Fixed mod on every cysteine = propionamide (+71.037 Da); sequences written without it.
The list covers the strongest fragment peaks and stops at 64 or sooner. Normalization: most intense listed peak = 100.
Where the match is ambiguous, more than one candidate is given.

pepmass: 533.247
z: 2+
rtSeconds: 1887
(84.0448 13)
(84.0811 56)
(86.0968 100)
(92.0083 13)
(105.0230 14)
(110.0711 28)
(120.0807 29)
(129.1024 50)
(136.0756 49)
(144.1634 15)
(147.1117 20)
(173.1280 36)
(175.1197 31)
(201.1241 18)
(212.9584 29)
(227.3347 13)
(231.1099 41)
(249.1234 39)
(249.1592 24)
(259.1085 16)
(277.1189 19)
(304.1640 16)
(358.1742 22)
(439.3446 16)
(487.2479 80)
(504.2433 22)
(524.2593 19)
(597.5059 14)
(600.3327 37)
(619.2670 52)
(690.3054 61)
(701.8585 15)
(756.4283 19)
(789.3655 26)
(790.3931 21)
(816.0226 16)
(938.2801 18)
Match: EFVADEAER - almost certain
Modified residues: none
Chemical formula: C45H68N12O18
Source protein: Ribosomal protein S6 kinase (RPS6KA5, A0AAA9T7Z7)
Taxon: Bos taurus
Residues the ladder does not order: E1-F2, E6-A7
Annotation: y6 = 690.3054 | y5 = 619.2670 | a2 = 249.1234 | y1 = 175.1197 | F immonium = 120.0807 | y7 = 789.3655 | y4 = 504.2433 | b3-H2O = 358.1742 | b2 = 277.1189 | b2-H2O = 259.1085 | y2 = 304.1640 | E-H2O immonium = 84.0448

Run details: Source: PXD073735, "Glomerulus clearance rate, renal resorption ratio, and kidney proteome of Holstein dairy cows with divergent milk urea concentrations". Organism(s): Bos taurus. Sample conditions: strain: German Holstein; material: kidney cortex and medulla; medium: total mixed ration, 15% crude protein. Digestion protease: trypsin. The data come from Q Exactive HF.